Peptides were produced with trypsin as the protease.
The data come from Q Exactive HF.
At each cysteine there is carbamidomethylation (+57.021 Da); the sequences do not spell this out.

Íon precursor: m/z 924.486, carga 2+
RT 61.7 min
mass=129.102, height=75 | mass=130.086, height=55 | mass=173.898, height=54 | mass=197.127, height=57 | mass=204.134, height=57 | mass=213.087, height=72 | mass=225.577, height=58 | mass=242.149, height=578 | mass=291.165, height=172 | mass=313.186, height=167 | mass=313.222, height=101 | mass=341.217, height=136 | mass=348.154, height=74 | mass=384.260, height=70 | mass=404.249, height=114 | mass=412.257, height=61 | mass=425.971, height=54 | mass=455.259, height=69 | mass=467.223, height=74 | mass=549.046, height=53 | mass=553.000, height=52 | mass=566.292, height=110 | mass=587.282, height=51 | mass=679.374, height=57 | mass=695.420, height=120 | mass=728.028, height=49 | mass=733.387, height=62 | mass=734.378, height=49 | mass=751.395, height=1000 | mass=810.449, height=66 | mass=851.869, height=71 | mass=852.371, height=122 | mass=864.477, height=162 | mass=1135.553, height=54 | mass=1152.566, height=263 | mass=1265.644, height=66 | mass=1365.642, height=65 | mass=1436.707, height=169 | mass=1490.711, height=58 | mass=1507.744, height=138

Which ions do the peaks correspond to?
204.134 (y2), 291.165 (y3), 404.249 (y4), 751.395 (y7), 864.477 (y8), 1152.566 (y10), 1265.644 (y11), 1436.707 (y13), 1507.744 (y14), 242.149 (b3), 341.217 (b4), 412.257 (b5), 129.102 (y1-H2O), 130.086 (y1-NH3), 733.387 (y7-H2O), 1490.711 (y14-NH3), 566.292 (b7-NH3), 679.374 (b8-NH3), 313.222 (a4), 384.260 (a5), 348.154 (PSY internal)

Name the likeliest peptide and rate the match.
1) GALVAGNICQIPSYLSGK (prob. 99%)